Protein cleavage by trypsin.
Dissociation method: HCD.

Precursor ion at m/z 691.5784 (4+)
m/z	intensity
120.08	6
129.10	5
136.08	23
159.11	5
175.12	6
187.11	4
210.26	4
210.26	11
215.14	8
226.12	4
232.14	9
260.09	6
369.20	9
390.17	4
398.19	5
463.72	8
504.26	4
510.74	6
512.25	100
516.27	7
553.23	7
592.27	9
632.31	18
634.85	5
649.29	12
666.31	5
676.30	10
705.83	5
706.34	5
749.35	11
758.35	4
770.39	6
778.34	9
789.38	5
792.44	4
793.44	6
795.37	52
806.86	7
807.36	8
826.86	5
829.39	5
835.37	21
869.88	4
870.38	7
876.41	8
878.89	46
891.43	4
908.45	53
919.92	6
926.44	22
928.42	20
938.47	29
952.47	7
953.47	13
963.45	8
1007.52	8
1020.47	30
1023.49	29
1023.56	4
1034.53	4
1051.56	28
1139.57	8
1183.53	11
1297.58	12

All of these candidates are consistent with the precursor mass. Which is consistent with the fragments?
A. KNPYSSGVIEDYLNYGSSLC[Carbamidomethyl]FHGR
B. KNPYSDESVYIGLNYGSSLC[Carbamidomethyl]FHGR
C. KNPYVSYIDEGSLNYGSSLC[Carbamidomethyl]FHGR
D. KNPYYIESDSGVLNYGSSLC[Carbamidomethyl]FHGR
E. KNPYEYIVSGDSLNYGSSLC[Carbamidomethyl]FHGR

Answer: E

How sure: 99%
Matched peaks:
908.45,b7
795.37,b6
878.89,y16++
1020.47,y9
136.08,Imm-Y
835.37,y15++
928.42,y17++
632.31,b5
1297.58,y11
649.29,y11++
1183.53,y10
749.35,y13++
676.30,y5
592.27,y10++
232.14,y2
369.20,y3
778.34,b6-NH3
807.36,y14++ iso1
963.45,y8
1007.52,b8
876.41,y7
870.38,y16-NH3++
553.23,internal PYEY
806.86,y14++
516.27,y4
120.08,Imm-F
919.92,y17-NH3++
260.09,internal SGD
510.74,y9++
175.12,y1
666.31,internal PYEYI
706.34,y12++ iso1
705.83,y12++
159.11,internal VS-CO
826.86,y15-NH3++
398.19,b6++
789.38,y6
869.88,y16-H2O++
504.26,b8++
187.11,internal VS
226.12,b2-NH3
891.43,b7-NH3
390.17,internal PYE
Probably co-isolated: IPPNYQGPAIPPASFDAYR (3+, m/z 692.02): y6 758.35, b7 770.39, y7 829.39, y8 926.44, b9 938.47, y9 1023.49, b10 1051.56